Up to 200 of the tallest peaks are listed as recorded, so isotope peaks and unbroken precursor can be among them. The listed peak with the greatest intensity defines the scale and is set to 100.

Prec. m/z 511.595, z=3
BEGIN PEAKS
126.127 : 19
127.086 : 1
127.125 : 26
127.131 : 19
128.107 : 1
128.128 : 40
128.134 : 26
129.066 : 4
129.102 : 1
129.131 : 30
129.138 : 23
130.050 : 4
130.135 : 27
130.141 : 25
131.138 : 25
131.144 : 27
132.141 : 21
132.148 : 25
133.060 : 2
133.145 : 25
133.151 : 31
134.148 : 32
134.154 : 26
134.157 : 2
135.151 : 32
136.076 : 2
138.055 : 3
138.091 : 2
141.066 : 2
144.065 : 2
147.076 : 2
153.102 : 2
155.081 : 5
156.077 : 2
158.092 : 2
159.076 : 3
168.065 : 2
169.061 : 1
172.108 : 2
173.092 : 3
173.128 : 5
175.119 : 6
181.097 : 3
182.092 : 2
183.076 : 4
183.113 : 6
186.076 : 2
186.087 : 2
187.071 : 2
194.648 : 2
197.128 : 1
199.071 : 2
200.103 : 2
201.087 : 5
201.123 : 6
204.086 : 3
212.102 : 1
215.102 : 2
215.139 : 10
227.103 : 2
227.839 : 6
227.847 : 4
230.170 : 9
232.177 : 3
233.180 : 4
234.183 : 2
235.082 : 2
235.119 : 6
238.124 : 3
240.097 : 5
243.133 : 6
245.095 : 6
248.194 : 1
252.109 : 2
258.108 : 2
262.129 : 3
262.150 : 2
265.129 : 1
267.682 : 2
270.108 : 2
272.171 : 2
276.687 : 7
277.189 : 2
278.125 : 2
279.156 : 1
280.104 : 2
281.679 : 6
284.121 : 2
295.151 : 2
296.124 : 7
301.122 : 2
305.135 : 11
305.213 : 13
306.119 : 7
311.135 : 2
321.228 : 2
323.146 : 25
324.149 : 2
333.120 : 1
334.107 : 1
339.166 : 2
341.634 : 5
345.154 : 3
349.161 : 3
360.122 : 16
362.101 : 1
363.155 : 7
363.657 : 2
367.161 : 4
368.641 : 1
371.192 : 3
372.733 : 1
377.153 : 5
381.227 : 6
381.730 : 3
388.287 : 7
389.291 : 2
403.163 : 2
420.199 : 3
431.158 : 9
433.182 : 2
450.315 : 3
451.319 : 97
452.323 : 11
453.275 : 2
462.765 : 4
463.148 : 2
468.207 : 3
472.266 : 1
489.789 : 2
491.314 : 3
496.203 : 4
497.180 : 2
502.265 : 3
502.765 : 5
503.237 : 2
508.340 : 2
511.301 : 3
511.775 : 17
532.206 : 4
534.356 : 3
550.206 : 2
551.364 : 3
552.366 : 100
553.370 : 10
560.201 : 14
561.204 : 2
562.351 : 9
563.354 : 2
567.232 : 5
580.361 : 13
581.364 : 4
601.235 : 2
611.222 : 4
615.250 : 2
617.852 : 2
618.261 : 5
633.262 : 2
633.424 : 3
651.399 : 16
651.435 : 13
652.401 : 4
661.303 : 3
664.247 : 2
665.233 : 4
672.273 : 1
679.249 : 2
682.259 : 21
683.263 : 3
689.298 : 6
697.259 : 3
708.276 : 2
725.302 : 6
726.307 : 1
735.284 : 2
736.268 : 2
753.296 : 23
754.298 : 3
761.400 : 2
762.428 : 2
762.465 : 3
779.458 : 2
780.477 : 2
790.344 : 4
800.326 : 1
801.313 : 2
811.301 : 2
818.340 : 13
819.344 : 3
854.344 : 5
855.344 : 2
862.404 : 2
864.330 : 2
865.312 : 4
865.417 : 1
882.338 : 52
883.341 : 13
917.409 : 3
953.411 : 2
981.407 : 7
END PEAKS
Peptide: ANHPM(ox)DAEVTK(tmtpro), 0.99
Elemental formula: C58[13C]7H106N16[15N]2O22S
Intensity explained: 76%
Backbone bonds with an ion: 9 of 10
Protein match: AP-2 complex subunit alpha-1 (AP2A1, O95782)
Protein positions: 895-905
Species: Homo sapiens
Neutral mass: 1531.763 Da
Peak identities: 126.13 reporter ion; 127.13 reporter ion; 127.13 reporter ion; 128.13 reporter ion; 128.13 reporter ion; 129.13 reporter ion; 129.14 reporter ion; 130.14 reporter ion; 130.14 reporter ion; 131.14 reporter ion; 131.14 reporter ion; 132.14 reporter ion; 132.15 reporter ion; 133.15 reporter ion; 133.15 reporter ion; 134.15 reporter ion; 134.15 reporter ion; 134.16 reporter ion; 135.15 reporter ion; 158.09 a2; 159.08 DA-CO internal; 169.06 b2-NH3; 173.09 AE-CO internal; 173.13 VT-CO internal; 183.08 AE-H2O internal; 183.11 VT-H2O internal; 186.09 b2; 187.07 DA internal; 201.09 AE internal; 201.12 VT internal; 235.12 HP internal; 245.10 PM(ox) internal; 252.11 NH internal; 267.68 y2-H2O(2+); 276.69 y2(2+); 277.19 y2(2+) M+1; 284.12 b5(2+); 295.15 a3; 305.14 b3-H2O; 305.21 cleaved tag; 306.12 b3-NH3; 323.15 b3; 324.15 b3 M+1; 333.12 b6-NH3(2+); 334.11 M(ox)DA internal; 341.63 b6(2+); 349.16 NHP internal; 360.12 PM(ox)D internal; 368.64 b7-NH3(2+); 377.15 b7(2+); 420.20 b4; 431.16 PM(ox)DA internal; 451.32 y1; 452.32 y1 M+1; 463.15 M(ox)DAE internal; 497.18 HPM(ox)D internal; 503.24 b5-CH4SO; 534.36 y2-H2O; 550.21 b5-NH3; 552.37 y2; 553.37 y2 M+1; 560.20 PM(ox)DAE internal; 561.20 PM(ox)DAE internal M+1; 567.23 b5; 618.26 b6-CH4SO; 633.42 y3-H2O; 651.44 y3; 664.25 b6-H2O; 665.23 b6-NH3; 682.26 b6; 683.26 b6 M+1; 689.30 b7-CH4SO; 725.30 a7; 726.31 a7 M+1; 735.28 b7-H2O; 736.27 b7-NH3; 753.30 b7; 754.30 b7 M+1; 762.47 y4-H2O; 780.48 y4; 818.34 b8-CH4SO; 819.34 b8-CH4SO M+1; 854.34 a8; 855.34 a8 M+1; 864.33 b8-H2O; 865.31 b8-NH3; 882.34 b8; 883.34 b8 M+1; 917.41 b9-CH4SO; 953.41 a9; 981.41 b9

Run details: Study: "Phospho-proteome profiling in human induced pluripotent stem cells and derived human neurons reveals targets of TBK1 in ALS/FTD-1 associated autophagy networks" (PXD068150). Organism: Homo sapiens. Recorded for this sample: method: TMTpro 18-plex, Orbitrap HCD MS2. Protease used: trypsin. Fragmentation technique: HCD.